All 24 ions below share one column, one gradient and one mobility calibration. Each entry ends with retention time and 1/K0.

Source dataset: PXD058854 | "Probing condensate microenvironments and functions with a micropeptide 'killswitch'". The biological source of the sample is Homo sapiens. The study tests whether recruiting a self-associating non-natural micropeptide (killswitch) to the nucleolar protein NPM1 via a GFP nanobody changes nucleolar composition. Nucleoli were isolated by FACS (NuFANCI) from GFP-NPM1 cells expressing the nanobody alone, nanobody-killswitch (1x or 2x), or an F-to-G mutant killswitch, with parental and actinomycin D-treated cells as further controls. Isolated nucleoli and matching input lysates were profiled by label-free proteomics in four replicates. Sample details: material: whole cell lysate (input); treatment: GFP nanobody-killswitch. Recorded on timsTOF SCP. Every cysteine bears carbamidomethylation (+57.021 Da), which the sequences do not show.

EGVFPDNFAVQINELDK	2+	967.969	52.1	1.150
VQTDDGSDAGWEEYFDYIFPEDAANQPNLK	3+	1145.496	61.0	1.095
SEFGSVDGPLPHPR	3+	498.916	29.3	0.776
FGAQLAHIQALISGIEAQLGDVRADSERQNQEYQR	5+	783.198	61.5	1.036
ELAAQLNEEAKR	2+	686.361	19.0	1.014
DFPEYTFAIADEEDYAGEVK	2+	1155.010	49.5	1.254
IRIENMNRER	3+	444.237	14.3	0.751
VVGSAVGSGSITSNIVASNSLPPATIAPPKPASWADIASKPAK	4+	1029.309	47.1	1.223
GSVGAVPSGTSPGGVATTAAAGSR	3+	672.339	25.2	0.983
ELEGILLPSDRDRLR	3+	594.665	35.6	0.852
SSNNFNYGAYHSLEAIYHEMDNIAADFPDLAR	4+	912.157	62.3	0.957
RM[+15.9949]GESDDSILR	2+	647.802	19.7	0.925
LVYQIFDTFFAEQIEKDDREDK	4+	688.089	56.6	0.889
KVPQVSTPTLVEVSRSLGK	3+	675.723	37.9	0.942
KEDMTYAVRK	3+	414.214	12.8	0.717
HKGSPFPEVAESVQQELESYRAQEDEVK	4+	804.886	44.6	1.028
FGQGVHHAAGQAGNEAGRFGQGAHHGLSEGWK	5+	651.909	22.5	0.940
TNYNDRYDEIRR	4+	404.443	14.9	0.705
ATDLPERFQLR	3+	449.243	31.0	0.736
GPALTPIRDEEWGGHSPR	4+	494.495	27.5	0.798
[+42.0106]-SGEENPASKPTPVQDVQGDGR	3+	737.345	21.1	0.946
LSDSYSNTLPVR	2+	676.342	28.2	0.964
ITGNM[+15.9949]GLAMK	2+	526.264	26.6	0.838
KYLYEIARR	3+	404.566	19.7	0.719